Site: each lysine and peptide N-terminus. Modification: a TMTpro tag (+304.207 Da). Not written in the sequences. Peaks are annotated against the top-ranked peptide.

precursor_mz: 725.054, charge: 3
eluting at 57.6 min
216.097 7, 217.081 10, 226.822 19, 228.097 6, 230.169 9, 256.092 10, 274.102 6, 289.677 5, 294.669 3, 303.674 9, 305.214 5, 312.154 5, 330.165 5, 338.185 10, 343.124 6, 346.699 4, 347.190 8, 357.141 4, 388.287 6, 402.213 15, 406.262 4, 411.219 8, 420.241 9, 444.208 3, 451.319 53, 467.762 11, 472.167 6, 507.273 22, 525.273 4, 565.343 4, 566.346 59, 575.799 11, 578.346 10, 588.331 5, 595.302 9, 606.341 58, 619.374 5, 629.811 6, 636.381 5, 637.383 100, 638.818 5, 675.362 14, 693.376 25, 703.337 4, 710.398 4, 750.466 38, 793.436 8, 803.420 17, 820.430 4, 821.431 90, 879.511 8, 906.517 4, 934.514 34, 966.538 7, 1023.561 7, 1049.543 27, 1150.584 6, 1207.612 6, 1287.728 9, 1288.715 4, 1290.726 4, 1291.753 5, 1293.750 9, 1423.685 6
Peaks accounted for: [(216.097, "int(SQ)"), (217.081, "int(DT)"), (256.092, "int(DTG-H2O)"), (274.102, "int(DTG)"), (305.214, "tag ion"), (312.154, "int(IDT-H2O)"), (330.165, "int(IDT)"), (420.241, "b(1)"), (444.208, "int(SQID)"), (451.319, "y(1)"), (507.273, "b(2)"), (566.346, "y(2)"), (578.346, "a(3)"), (588.331, "b(3)-H2O"), (606.341, "b(3)"), (619.374, "y(3)-H2O"), (637.383, "y(3)"), (675.362, "b(4)-H2O"), (693.376, "b(4)"), (750.466, "y(4)"), (793.436, "a(5)"), (803.420, "b(5)-H2O"), (821.431, "b(5)"), (879.511, "y(5)"), (906.517, "a(6)"), (934.514, "b(6)"), (966.538, "y(6)"), (1023.561, "y(7)"), (1049.543, "b(7)"), (1150.584, "b(8)"), (1207.612, "b(9)"), (1423.685, "b(11)")]
Candidate: DSVSQIDTGSEIADK [near certain]
Molecular formula: C79[13C]14H155N19[15N]4O35; Share of listed intensity explained: 75%; Bonds covered: 14 of 14; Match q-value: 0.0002; Taxon: Bdellovibrio bacteriovorus; Measured neutral mass: 2172.140 Da

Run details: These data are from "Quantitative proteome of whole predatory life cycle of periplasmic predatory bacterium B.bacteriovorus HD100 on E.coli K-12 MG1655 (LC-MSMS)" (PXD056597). This sample is of Bdellovibrio bacteriovorus HD100 origin. Sample details: strain: HD100 and K-12 MG1655; material: cell pellet; genotype: wild type; medium: Ca/HEPES buffer. Digest: trypsin. The data come from Orbitrap Fusion Lumos.